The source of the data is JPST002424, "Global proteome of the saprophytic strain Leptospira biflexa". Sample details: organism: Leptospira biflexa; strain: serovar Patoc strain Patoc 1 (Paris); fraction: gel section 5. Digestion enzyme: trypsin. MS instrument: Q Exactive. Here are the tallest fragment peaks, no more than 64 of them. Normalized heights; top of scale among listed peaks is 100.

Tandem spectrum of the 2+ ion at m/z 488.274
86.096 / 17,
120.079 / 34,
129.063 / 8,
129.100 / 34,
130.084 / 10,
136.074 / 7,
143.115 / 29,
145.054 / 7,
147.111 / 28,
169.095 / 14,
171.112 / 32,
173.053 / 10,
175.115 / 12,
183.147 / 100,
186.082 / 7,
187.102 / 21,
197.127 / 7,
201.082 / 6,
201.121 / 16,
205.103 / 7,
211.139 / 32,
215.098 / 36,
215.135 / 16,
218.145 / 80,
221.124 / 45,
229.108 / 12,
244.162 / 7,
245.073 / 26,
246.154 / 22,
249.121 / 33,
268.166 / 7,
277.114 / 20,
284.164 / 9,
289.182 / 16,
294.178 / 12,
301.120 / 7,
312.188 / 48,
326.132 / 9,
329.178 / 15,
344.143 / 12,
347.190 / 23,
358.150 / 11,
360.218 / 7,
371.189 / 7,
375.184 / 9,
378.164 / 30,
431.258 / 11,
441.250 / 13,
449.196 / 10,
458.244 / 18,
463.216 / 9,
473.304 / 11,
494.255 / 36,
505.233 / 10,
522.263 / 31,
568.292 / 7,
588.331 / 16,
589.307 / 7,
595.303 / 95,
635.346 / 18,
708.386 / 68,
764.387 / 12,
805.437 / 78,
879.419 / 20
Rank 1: VAPITFEAK
Confidence: 99%
Formula: C46H74N10O13 | Theoretical neutral mass: 974.5437 Da | Share of listed intensity explained: 49% | Bonds covered: 7 of 8 | Precursor neutral mass: 974.533 Da
Identified fragments: y5 = 595.30 | y2 = 218.15 | y7 = 805.44 | y6 = 708.39 | PIT internal = 312.19 | y4 = 494.26 | imm F = 120.08 | y1-H2O = 129.10 | b2 = 171.11 | TFE internal = 378.16 | a2 = 143.12 | y1 = 147.11 | y3 = 347.19 | imm L/I = 86.10 | y2-NH3 = 201.12 | y3-H2O = 329.18 | PIT-H2O internal = 294.18 | y1-NH3 = 130.08 | TFEA internal = 449.20 | b3 = 268.17